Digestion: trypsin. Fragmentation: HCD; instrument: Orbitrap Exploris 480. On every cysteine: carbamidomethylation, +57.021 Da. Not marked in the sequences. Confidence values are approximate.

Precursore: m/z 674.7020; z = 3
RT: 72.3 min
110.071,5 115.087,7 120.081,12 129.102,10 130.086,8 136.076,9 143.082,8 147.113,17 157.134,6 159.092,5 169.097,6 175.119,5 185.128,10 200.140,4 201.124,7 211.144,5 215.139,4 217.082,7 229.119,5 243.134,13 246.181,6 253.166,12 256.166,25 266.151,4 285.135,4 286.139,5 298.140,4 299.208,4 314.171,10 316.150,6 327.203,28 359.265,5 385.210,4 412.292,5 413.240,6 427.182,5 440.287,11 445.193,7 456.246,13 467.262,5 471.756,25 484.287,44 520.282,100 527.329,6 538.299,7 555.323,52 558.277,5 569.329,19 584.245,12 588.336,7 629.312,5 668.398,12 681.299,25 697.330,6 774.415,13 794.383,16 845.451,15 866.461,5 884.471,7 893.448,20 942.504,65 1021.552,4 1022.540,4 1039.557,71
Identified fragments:
520.282  y9^2+
1039.557  y9
942.504  y8
327.203  b4
256.166  b3
471.756  y8^2+
681.299  int PPAWND
569.329  b6
147.113  y1
845.451  y7
774.415  y6
243.134  int LE
584.245  int PAWND
668.398  b7
440.287  b5
129.102  y1-18
185.128  int AI
314.171  int ALE
130.086  y1-17
143.082  b2
588.336  y5
884.471  b9
201.124  int VT
217.082  int TD
445.193  int EVTD
115.087  a2
246.181  y2
316.150  int VTD
697.330  int PAWNDI
157.134  int AI-28
169.097  int PA
413.240  int ALEV
159.092  Imm-W
359.265  y3
866.461  b9-18
412.292  a5
229.119  int EV
215.139  int LE-28
266.151  int PPA
298.140  int VTD-18
1021.552  y9-18
1022.540  y9-17
299.208  a4
Putative peptide: AAIALEVTDVPPAWNDIVK
Match confidence: firm, 99%
Modifications: none; Theoretical neutral mass: 2021.0833 Da; Explained intensity: 72%; Bonds covered: 15 of 18; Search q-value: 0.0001; Observed mass: 2021.084 Da; Order not fixed by the main ion series: T8-D9, N15-D16